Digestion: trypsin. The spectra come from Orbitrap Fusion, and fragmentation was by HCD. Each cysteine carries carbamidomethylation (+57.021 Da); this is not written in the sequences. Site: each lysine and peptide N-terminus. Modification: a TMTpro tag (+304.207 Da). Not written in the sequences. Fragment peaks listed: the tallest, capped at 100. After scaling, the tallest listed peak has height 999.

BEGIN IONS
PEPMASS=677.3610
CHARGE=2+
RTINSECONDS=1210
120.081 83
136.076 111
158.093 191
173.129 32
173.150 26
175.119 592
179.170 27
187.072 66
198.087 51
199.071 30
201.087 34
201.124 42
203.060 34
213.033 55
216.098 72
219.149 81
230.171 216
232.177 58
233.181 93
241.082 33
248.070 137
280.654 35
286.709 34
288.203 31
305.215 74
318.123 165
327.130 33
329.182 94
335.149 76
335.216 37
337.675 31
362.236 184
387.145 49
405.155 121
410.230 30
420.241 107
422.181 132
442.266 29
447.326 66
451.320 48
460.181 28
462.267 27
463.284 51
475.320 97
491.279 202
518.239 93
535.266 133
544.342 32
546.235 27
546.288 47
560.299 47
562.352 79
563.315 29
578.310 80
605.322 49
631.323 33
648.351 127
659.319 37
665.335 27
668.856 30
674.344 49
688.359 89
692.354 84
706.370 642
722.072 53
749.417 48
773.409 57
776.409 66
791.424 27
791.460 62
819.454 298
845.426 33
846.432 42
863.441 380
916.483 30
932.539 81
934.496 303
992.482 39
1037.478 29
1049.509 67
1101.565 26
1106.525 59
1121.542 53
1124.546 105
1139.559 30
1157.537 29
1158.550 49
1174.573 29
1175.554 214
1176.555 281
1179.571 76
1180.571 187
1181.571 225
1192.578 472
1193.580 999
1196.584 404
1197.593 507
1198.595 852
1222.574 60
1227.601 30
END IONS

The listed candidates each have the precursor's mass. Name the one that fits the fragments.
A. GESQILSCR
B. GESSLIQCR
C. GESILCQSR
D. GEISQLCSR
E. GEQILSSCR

Select A (GESQILSCR). Matched b and y ions per candidate: 14 for A, 9 for B, 7 for C, 9 for D and 8 for E.

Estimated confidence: firm
Explained peaks:
175.119 → y1
335.149 → y2
422.181 → y3
535.266 → y4
648.351 → y5
776.409 → y6
863.441 → y7
992.482 → y8
362.236 → b1
491.279 → b2
578.310 → b3
706.370 → b4
819.454 → b5
932.539 → b6
158.093 → y1-NH3
318.123 → y2-NH3
405.155 → y3-NH3
518.239 → y4-NH3
631.323 → y5-NH3
845.426 → y7-H2O
560.299 → b3-H2O
688.359 → b4-H2O
463.284 → a2
791.460 → a5
329.182 → int(SQI)
442.266 → int(SQIL)
305.215 → whole tag